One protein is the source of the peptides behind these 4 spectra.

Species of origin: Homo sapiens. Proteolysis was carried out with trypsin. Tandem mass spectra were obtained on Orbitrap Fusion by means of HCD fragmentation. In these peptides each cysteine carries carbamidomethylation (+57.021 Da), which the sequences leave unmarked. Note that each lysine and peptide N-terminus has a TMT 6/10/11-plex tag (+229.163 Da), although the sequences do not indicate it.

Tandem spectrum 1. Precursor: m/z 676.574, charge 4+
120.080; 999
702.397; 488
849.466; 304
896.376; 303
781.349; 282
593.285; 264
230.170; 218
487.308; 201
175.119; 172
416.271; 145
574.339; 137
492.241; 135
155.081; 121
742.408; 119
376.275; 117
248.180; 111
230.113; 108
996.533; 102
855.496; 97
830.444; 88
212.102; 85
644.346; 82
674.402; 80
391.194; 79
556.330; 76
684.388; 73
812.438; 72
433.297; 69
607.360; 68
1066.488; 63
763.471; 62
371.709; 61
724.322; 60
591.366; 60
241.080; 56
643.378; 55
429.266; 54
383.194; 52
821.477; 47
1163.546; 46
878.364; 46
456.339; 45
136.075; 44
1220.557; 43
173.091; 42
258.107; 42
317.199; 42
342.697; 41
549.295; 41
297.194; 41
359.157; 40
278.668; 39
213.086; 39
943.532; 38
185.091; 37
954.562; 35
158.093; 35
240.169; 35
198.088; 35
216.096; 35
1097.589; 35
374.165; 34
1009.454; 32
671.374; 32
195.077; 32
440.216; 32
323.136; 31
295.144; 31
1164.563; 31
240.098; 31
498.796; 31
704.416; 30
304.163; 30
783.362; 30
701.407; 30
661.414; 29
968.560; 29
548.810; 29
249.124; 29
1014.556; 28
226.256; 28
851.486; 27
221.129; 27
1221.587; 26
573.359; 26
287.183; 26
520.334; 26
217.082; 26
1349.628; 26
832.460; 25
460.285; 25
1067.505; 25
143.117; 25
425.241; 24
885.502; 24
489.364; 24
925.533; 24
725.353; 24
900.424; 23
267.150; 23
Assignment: SVASQFFTQEEGPGIDGMTTSER (near certain)
What each peak is: 175.119 [y1], 304.163 [y2], 391.194 [y3], 492.241 [y4], 593.285 [y5], 724.322 [y6], 781.349 [y7], 896.376 [y8], 1009.454 [y9], 1066.488 [y10], 1163.546 [y11], 1220.557 [y12], 317.199 [b1], 416.271 [b2], 487.308 [b3], 574.339 [b4], 702.397 [b5], 849.466 [b6], 996.533 [b7], 1097.589 [b8], 158.093 [y1-NH3], 374.165 [y3-NH3], 878.364 [y8-H2O], 556.330 [b4-H2O], 684.388 [b5-H2O], 674.402 [a5], 155.081 [int(GP)], 198.088 [int(SQ-H2O)], 212.102 [int(GPG)], 216.096 [int(SQ)], 217.082 [int(SE)], 221.129 [int(FT-CO)], 230.113 [int(TQ)], 240.098 [int(QE-H2O)], 249.124 [int(FT)], 258.107 [int(QE)], 267.150 [int(FF-CO)], 295.144 [int(FF)], 359.157 [int(TQE)], 383.194 [int(PGID)], 440.216 [int(PGIDG)], 120.080 [imm. F], 230.170 [tag ion]

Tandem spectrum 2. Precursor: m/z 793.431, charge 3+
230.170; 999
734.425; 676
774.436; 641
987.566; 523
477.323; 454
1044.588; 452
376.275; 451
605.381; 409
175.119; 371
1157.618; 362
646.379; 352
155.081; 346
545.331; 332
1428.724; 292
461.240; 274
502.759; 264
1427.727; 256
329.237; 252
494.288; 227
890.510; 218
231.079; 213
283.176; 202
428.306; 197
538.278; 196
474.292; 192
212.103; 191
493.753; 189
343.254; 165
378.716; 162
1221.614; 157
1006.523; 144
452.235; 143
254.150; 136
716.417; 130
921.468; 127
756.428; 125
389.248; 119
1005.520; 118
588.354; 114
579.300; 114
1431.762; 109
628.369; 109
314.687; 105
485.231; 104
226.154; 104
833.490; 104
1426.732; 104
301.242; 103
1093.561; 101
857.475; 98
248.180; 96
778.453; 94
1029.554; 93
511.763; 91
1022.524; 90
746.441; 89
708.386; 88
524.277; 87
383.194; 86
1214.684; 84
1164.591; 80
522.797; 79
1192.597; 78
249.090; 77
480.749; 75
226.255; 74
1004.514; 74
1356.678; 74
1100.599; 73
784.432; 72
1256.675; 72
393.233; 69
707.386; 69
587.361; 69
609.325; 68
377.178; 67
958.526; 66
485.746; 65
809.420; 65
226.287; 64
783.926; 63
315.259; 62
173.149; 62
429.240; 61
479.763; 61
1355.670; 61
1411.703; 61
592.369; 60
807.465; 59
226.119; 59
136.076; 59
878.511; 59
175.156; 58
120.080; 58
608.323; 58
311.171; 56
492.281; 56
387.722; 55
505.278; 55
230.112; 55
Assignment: LMATQM(+15.99)TAAGLGPGVEQTK (near certain)
What each peak is: 376.275 [y1], 477.323 [y2], 605.381 [y3], 734.425 [y4], 833.490 [y5], 890.510 [y6], 987.566 [y7], 494.288 [y7 2+], 1044.588 [y8], 522.797 [y8 2+], 1214.684 [y10], 343.254 [b1], 474.292 [b2], 545.331 [b3], 646.379 [b4], 774.436 [b5], 921.468 [b6], 1022.524 [b7], 1093.561 [b8], 1164.591 [b9], 1221.614 [b10], 588.354 [y3-NH3], 716.417 [y4-H2O], 628.369 [b4-H2O], 756.428 [b5-H2O], 857.475 [b6-CH4SO], 958.526 [b7-CH4SO], 1004.514 [b7-H2O], 1029.554 [b8-CH4SO], 1100.599 [b9-CH4SO], 1157.618 [b10-CH4SO], 315.259 [a1], 746.441 [a5], 155.081 [int(GP)], 212.103 [int(GPG)], 230.112 [int(TQ)], 231.079 [int(M(+15.99)T-H2O)], 249.090 [int(M(+15.99)T)], 254.150 [int(PGV)], 311.171 [int(GPGV)], 383.194 [int(PGVE)], 230.170 [tag ion]

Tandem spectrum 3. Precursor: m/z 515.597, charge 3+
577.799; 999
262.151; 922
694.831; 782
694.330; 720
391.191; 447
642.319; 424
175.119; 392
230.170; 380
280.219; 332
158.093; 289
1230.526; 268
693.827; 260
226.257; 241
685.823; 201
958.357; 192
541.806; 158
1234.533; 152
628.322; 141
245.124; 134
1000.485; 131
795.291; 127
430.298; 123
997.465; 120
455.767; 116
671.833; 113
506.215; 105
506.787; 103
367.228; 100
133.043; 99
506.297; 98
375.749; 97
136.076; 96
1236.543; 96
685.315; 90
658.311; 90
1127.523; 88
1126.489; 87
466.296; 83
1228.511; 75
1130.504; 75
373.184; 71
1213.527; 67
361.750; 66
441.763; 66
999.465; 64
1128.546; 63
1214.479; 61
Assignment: KYCEDESR (near certain)
What each peak is: 175.119 [y1], 262.151 [y2], 391.191 [y3], 506.215 [y4], 795.291 [y6], 958.357 [y7], 375.749 [b2 2+], 455.767 [b3 2+], 577.799 [b5 2+], 642.319 [b6 2+], 158.093 [y1-NH3], 245.124 [y2-NH3], 373.184 [y3-H2O], 133.043 [imm. C(cam)], 136.076 [imm. Y], 230.170 [tag ion]

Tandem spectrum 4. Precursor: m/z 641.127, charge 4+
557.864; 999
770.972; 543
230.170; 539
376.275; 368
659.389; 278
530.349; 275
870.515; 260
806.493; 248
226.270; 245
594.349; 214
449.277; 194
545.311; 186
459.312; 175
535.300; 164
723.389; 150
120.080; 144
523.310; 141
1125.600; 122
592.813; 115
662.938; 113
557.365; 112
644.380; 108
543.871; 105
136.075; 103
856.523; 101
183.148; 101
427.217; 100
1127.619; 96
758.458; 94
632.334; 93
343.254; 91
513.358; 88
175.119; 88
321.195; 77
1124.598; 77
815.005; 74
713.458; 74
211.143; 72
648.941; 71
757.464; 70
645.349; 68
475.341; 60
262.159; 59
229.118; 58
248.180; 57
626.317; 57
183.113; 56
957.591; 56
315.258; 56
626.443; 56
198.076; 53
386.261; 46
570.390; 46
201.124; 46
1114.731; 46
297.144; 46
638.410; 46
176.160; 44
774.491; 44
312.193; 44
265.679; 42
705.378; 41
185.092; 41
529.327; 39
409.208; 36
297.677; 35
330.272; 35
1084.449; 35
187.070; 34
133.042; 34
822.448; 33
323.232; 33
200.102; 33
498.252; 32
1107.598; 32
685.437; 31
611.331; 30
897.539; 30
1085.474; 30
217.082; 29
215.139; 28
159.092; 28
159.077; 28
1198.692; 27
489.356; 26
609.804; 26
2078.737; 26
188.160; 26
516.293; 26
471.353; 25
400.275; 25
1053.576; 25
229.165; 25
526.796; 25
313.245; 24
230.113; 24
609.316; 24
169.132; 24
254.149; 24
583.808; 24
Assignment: LSDVLKPLTDAQVEAM(+15.99)K (near certain)
What each peak is: 376.275 [y1], 523.310 [y2], 262.159 [y2 2+], 594.349 [y3], 297.677 [y3 2+], 723.389 [y4], 822.448 [y5], 343.254 [b1], 545.311 [b3], 644.380 [b4], 757.464 [b5], 1114.731 [b6], 557.864 [b6 2+], 662.938 [b8 2+], 713.458 [b9 2+], 770.972 [b10 2+], 806.493 [b11 2+], 870.515 [b12 2+], 459.312 [y2-CH4SO], 530.349 [y3-CH4SO], 265.679 [y3-CH4SO 2+], 659.389 [y4-CH4SO], 705.378 [y4-H2O], 758.458 [y5-CH4SO], 315.258 [a1], 159.077 [int(DA-CO)], 183.148 [int(PL-CO)], 187.070 [int(DA)], 200.102 [int(AQ)], 201.124 [int(VE-CO)], 211.143 [int(PL)], 215.139 [int(LT)], 217.082 [int(TD)], 229.118 [int(VE)], 312.193 [int(PLT)], 427.217 [int(PLTD)], 498.252 [int(PLTDA)], 626.317 [int(PLTDAQ)], 230.170 [tag ion]

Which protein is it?
Symplekin (SYMPK, Q92797).

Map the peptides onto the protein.
SVASQFFTQEEGPGIDGMTTSER (13-35), LMATQMTAAGLGPGVEQTK (452-470), LSDVLKPLTDAQVEAMK (546-562), KYCEDESR (684-691).

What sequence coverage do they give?
The peptides include 67 of the 1274 residues of the protein (5%).